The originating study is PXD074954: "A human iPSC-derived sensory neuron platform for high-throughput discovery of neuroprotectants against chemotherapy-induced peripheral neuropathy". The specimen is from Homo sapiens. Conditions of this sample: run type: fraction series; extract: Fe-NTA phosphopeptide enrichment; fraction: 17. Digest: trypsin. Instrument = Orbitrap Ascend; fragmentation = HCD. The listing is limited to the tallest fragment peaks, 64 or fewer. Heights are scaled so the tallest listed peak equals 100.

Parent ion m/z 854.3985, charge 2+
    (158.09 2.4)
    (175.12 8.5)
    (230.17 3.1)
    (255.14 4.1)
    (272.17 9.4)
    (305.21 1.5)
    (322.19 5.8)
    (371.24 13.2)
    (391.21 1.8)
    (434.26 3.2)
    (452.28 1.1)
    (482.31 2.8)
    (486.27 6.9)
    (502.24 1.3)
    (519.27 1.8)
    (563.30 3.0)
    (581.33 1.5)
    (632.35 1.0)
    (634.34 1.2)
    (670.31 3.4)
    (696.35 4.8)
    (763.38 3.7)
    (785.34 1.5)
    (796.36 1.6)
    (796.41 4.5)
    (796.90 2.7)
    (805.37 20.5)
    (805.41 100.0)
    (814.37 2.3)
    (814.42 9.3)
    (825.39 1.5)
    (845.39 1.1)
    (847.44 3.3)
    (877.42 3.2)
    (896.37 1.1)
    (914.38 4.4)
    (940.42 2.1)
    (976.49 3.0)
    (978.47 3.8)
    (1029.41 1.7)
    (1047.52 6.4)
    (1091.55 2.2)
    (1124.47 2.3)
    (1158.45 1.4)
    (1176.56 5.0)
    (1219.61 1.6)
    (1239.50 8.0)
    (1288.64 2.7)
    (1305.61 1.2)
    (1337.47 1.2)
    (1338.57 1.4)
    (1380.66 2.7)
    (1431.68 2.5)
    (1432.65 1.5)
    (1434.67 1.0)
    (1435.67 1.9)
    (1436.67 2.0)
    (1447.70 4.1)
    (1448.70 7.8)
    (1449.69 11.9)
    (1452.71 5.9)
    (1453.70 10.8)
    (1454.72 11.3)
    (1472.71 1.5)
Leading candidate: [+304.2071]-EEAENTLQS[+79.9663]FR (99%)
Formula: C63[13C]7H112N17[15N]2O28P
Precursor error: -0.8 ppm
Cleavages seen: 10 of 10
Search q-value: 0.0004
Protein match: Vimentin (VIM, P08670)
Taxon: Homo sapiens
Precursor neutral mass: 1706.782 Da
Residues whose order the peaks leave open: none
Assigned peaks:
805.41: prec-H3PO4++
175.12: y1+
1047.52: y9-H3PO4+
322.19: y2+
1176.56: y10-H3PO4+
978.47: b6+
763.38: b4+
847.44: y7-H3PO4+
434.26: b1+
877.42: b5+
563.30: b2+
976.49: y8-H3PO4+
1288.64: b9-H3PO4+
158.09: y1-NH3+
1091.55: b7+
519.27: y4-H3PO4+
391.21: y3-H3PO4+
1219.61: b8+
305.21: whole tag
634.34: b3+
845.39: prec-H2O++
632.35: y5-H3PO4+